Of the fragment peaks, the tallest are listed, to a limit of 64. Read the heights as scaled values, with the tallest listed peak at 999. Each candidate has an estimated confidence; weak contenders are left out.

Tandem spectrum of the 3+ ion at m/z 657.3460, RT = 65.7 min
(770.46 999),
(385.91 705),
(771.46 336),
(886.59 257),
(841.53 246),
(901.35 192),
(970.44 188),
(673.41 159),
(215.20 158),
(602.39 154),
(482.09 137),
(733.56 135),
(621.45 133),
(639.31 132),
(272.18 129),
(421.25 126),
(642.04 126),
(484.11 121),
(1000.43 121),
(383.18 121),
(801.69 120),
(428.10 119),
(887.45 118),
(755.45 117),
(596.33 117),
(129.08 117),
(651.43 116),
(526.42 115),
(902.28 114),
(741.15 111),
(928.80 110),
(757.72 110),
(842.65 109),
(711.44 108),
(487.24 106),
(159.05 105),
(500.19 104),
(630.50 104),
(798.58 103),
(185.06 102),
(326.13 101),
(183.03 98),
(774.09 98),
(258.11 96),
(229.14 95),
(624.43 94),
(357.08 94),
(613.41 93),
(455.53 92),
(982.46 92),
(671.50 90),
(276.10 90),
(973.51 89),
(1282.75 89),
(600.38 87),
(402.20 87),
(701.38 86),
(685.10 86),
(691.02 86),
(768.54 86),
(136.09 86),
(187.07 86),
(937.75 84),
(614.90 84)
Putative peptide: ELTGVQTGDVEAPAGWIVK
Estimated probability: 99%
Lower-ranked matches: nothing close
Formula: C88H140N22O29
Error: +0.3 ppm
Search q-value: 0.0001
Measured neutral mass: 1969.016 Da
Order taken from the database: E1-V5, Q6-T7, G8-D9, G15-K19
Fragment assignments: 602.39 (y5), 673.41 (y6), 770.46 (y7), 385.91 (y7²⁺), 841.53 (y8), 421.25 (y8²⁺), 970.44 (y9), 621.45 (y12²⁺), 500.19 (b5), 901.35 (b9), 1000.43 (b10), 685.10 (b14²⁺), 129.08 (y1-H2O), 229.14 (y2-NH3), 526.42 (y10-H2O²⁺), 383.18 (b4-H2O), 711.44 (b7-H2O), 982.46 (b10-H2O), 215.20 (a2), 600.38 (a6), 701.38 (a7), 651.43 (p-H2O³⁺), 159.05 (immonium W), 771.46 (y7 isotope), 842.65 (y8 isotope), 902.28 (b9 isotope)

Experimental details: Enzyme: trypsin. Instrument: Orbitrap Fusion; fragmentation: HCD. Expect fragment mass errors of up to 0.5 m/z.